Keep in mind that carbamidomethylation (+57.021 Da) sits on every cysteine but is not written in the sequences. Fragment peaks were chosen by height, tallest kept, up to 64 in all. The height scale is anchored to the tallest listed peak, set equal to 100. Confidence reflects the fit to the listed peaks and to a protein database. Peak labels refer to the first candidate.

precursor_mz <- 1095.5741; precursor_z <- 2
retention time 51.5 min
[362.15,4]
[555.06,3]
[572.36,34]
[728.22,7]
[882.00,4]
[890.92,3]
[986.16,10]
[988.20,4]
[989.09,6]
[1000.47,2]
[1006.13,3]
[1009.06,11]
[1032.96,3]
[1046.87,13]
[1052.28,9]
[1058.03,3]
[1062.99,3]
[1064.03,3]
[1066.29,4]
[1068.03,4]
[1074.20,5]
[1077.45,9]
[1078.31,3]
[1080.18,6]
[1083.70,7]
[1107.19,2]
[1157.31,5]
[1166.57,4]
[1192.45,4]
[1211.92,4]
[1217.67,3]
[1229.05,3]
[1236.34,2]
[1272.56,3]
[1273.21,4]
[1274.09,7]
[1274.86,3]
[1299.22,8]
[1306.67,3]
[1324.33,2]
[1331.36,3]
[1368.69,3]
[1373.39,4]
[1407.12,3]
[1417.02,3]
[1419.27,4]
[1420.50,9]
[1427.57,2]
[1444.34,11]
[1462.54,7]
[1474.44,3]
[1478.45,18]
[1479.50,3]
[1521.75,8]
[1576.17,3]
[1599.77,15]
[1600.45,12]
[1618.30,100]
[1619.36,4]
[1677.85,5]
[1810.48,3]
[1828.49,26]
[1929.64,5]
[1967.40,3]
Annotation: y(3) at 362.15, y(5) at 572.36, y(7) at 728.22, y(11) at 1236.34, y(13) at 1478.45, b(12) at 1299.22, b(13) at 1462.54, b(15) at 1618.30, b(17) at 1828.49, b(18) at 1929.64, y(5)-NH3 at 555.06, y(12)-H2O at 1331.36, b(10)-NH3 at 1066.29, b(13)-H2O at 1444.34, b(15)-H2O at 1600.45, y(13) isotope at 1479.50, b(15) isotope at 1619.36
Putative peptide: NLVSVAQEIEDTYGVPITNK 90%
Elemental formula: C96H156N24O34
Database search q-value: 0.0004
Protein's organism: Trichococcus patagoniensis
Measured neutral mass: 2189.134 Da
Order taken from the database: N1-Q7, E8-I9, E10-T12, G14-V15, P16-I17, N19-K20

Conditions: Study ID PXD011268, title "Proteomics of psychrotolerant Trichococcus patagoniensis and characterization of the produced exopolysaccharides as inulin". The biological source of the sample is Trichococcus patagoniensis. The sample: strain: DSM 18806T; material: cells; treatment: growth at 0 °C; extract: French press lysate, in-gel tryptic digest; fraction: gel slice c. Protein digestion was performed with trypsin. Fragment spectra were generated by CID and measured on LTQ Orbitrap. Fragments were measured at unit resolution, so match them within 0.5 m/z.